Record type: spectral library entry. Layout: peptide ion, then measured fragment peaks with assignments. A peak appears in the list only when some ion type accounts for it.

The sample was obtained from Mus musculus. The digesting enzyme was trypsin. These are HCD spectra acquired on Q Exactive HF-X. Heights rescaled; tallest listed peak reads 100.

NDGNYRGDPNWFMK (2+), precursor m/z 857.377
[104.053,5] [imm(M)]
[120.081,17] [imm(F)]
[129.103,20] [y1-H2O]
[129.113,2] [imm(R)]
[130.087,11] [y1-NH3]
[136.076,8] [imm(Y)]
[147.113,31] [y1]
[159.092,36] [imm(W)]
[212.103,5] [int(PN)]
[213.087,2] [int(DP)]
[230.077,5] [b2]
[260.143,5] [y2-H2O]
[278.153,41] [y2]
[306.160,2] [int(WF-CO)]
[334.154,3] [int(WF)]
[398.180,6] [int(PNW)]
[401.142,2] [b4]
[425.222,28] [y3]
[543.714,2] [b10-NH3++]
[545.251,4] [int(PNWF)]
[552.230,7] [b10++]
[611.302,11] [y4]
[636.264,2] [b11-H2O++]
[636.755,9] [b11-NH3++]
[645.269,20] [b11++]
[710.289,5] [b12-NH3++]
[718.797,4] [b12++]
[720.309,3] [b6]
[725.343,3] [y5]
[742.841,46] [y12++]
[784.321,2] [b13++]
[822.398,70] [y6]
[848.377,5] [prec-H2O++]
[848.865,19] [prec-NH3++]
[875.335,5] [b8-NH3]
[892.354,100] [b8]
[994.442,4] [y8]
[1103.452,28] [b10]
[1261.541,7] [a11]
[1289.532,16] [b11]
[1408.603,6] [a12]
[1436.604,15] [b12]
[1567.653,8] [b13]
Confidence: 99%

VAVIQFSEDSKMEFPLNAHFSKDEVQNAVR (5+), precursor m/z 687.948
[101.071,13] [imm(Q)]
[102.055,5] [imm(E)]
[104.053,10] [imm(M)]
[110.072,6] [imm(H)]
[120.081,24] [imm(F)]
[143.118,63] [a2]
[171.113,100] [b2]
[175.119,8] [y1]
[270.181,51] [b3]
[284.196,5] [int(AVI)]
[341.219,10] [int(VIQ)]
[355.271,7] [a4]
[383.265,7] [b4]
[459.270,9] [y4]
[587.328,12] [y5]
[608.983,22] [y16+++]
[646.835,8] [y11++]
[658.004,6] [y17+++]
[658.339,9] [y17+++ M+1]
[715.362,11] [y12++]
[750.879,6] [y13++]
[807.904,13] [y14++]
[816.418,10] [y21+++]
[864.446,6] [y15++]
[897.774,6] [y23+++]
[912.972,37] [y16++]
[926.783,24] [y24+++]
[930.467,8] [y8]
[975.801,48] [y25+++]
[986.509,11] [y17++]
[1018.489,17] [y26+++]
[1051.030,6] [y18++]
[1116.553,9] [y19++]
[1145.591,5] [y10]
Confidence: 99%